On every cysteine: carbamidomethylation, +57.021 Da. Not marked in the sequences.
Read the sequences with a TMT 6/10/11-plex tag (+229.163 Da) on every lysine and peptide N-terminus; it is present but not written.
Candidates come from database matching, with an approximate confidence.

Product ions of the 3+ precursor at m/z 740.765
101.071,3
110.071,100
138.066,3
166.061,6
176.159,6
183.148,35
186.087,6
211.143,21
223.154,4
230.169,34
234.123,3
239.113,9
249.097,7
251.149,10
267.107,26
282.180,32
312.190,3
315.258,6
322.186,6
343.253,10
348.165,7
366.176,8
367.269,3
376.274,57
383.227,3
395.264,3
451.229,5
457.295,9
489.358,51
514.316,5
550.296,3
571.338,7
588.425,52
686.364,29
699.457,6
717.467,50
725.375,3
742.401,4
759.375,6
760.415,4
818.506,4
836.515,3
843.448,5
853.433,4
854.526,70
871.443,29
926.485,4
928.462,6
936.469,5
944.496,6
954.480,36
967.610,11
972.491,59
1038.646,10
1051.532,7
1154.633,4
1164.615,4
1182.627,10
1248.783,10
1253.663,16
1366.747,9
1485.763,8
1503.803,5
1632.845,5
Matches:
* LNGGDGQTPIAIHEVIK, probability 0.99
Modifications: only the fixed ones
Chemical formula: C93[13C]8H168N24[15N]2O29
Calculated monoisotopic mass: 2219.2680 Da
Cleavages seen: 14 of 16
Source protein: Peptidase S1 domain-containing protein (NEMVEDRAFT_v1g83864, A7RJF4)
Protein positions: 67-83
Taxon: Nematostella vectensis
Precursor neutral mass: 2219.273 Da
Assigned peaks:
ion	m/z
y1 +K	376.274
y2 +I	489.358
y3 +V	588.425
y4 +E	717.467
y5 +H	854.526
y6 +I	967.610
y7 +A	1038.646
y9 +PI	1248.783
b1 +L	343.253
b2 +N	457.295
b3 +G	514.316
b4 +G	571.338
b5 +D	686.364
b7 +GQ	871.443
b8 +T	972.491
b10 +PI	1182.627
b11 +A	1253.663
b12 +I	1366.747
b13 +H	1503.803
b14 +E	1632.845
y4-18	699.457
y5-18	836.515
b6-18	725.375
b7-18	853.433
b8-18	954.480
b9-18	1051.532
b10-18	1164.615
a1	315.258
a7	843.448
a8	944.496
a10	1154.633
int PI-28	183.148
int GQ	186.087
int PI	211.143
int IH-28	223.154
int HE-28	239.113
int HE-18	249.097
int IH	251.149
int HE	267.107
int PIA	282.180
int TPI	312.190
int AIH	322.186
int HEV-18	348.165
int HEV	366.176
int TPIA	383.227
int PIAI	395.264
int AIHE	451.229
imm(Q)	101.071
imm(H)	110.071
whole tag	230.169

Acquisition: Sample from Nematostella vectensis. The sample: material: decellularized mesoglea (extracellular matrix). For digestion, trypsin was used. MS used: Q Exactive.